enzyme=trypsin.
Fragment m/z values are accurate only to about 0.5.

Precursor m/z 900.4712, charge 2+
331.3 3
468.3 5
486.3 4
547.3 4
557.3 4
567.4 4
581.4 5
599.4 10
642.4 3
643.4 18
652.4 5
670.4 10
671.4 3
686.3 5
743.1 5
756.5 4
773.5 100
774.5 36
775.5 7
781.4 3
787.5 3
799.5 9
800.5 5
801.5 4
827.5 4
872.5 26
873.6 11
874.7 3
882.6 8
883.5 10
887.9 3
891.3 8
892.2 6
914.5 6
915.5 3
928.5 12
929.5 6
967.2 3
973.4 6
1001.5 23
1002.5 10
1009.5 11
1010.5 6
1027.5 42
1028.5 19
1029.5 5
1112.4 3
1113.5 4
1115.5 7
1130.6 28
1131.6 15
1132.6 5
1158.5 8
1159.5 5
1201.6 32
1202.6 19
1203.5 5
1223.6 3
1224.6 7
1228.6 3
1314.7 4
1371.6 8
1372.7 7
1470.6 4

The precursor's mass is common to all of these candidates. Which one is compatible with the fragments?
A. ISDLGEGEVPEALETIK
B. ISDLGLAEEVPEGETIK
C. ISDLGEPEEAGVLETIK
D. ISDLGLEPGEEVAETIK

B.

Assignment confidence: 99%
Matched peaks: 773.5 y7 | 1027.5 b10 | 774.5 y7 isotope | 1201.6 y11 | 1130.6 y10 | 872.5 y8 | 1001.5 y9 | 1028.5 b10 isotope | 1202.6 y11 isotope | 1131.6 y10 isotope | 928.5 b9 | 1009.5 b10-H2O | 873.6 y8 isotope | 599.4 b6 | 670.4 b7 | 1002.5 y9 isotope | 799.5 b8 | 891.3 prec-H2O++ | 1371.6 y13 | 1372.7 y13 isotope | 929.5 b9 isotope | 1010.5 b10-H2O isotope | 468.3 b5-H2O | 581.4 b6-H2O | 652.4 b7-H2O | 743.1 y14++ | 686.3 y13++ | 486.3 b5 | 1314.7 y12 | 547.3 y5 | 1113.5 y10-NH3 | 781.4 b8-H2O | 642.4 a7 | 671.4 b7 isotope